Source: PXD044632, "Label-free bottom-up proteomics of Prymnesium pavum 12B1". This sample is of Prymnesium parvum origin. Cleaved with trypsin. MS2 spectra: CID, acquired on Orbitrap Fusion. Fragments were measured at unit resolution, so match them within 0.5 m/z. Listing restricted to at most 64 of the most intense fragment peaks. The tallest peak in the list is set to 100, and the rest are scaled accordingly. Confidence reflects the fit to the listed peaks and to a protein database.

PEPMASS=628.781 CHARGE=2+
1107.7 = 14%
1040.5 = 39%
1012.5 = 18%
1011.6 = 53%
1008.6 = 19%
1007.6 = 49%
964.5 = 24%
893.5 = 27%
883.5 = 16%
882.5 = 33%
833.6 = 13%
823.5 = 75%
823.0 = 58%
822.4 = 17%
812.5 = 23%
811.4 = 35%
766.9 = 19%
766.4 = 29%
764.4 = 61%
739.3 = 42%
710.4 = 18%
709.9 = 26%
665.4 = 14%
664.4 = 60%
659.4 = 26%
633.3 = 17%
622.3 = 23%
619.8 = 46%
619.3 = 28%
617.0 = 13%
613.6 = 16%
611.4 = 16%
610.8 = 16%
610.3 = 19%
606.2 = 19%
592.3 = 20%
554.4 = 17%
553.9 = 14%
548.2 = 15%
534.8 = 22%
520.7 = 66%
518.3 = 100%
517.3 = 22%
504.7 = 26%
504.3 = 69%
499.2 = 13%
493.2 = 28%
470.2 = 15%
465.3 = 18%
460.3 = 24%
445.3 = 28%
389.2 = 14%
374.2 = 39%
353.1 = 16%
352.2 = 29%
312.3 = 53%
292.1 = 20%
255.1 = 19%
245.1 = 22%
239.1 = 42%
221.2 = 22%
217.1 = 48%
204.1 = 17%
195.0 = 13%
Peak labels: 518.3 (y4), 633.3 (y5), 764.4 (y6), 893.5 (y7), 1040.5 (y8), 520.7 (y8^2+), 217.1 (b2), 493.2 (b4), 739.3 (b6), 606.2 (b5-H2O), 465.3 (a4), 619.8 (precursor-H2O^2+)
Peptide call: SEFEMDPVFR
Reliability: near certain, 99%
PTMs: none | Monoisotopic mass: 1255.5543 Da | Bonds covered: 5 of 9 | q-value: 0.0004 | From protein: phosphoenolpyruvate carboxykinase (ATP) (AB1Y20_018832, A0AB34JSS8) | Order taken from the database: S1-E2, P7-R10